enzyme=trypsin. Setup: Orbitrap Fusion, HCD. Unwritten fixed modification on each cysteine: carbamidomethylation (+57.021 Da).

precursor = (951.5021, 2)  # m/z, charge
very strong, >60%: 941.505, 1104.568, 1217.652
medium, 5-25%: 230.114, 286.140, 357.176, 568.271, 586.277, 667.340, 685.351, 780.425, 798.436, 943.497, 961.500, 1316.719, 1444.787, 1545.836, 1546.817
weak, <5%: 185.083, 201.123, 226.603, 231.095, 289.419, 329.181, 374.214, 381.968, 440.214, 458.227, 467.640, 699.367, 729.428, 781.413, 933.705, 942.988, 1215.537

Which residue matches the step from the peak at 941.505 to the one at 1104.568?
The peaks are 163.063 apart, matching tyrosine (Y) with residue mass 163.063.

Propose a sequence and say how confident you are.
DLGATQVLYPDELLGAAR [99%]

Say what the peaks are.
201.123  a2+
230.114  int(TQ)
286.140  b3+
329.181  a4+
357.176  b4+
374.214  y4+
440.214  b5-H2O+
458.227  b5+
568.271  b6-H2O+
586.277  b6+
667.340  b7-H2O+
685.351  b7+
729.428  y7+
780.425  b8-H2O+
781.413  b8-NH3+
798.436  b8+
941.505  y9+
942.988  precursor-NH3++
943.497  b9-H2O+
961.500  b9+
1104.568  y10+
1217.652  y11+
1316.719  y12+
1444.787  y13+
1545.836  y14+

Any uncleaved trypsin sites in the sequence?
None were missed.

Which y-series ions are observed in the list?
y4, y7, y9, y10, y11, y12, y13 and y14.

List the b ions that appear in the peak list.
b3, b4, b5, b6, b7, b8 and b9.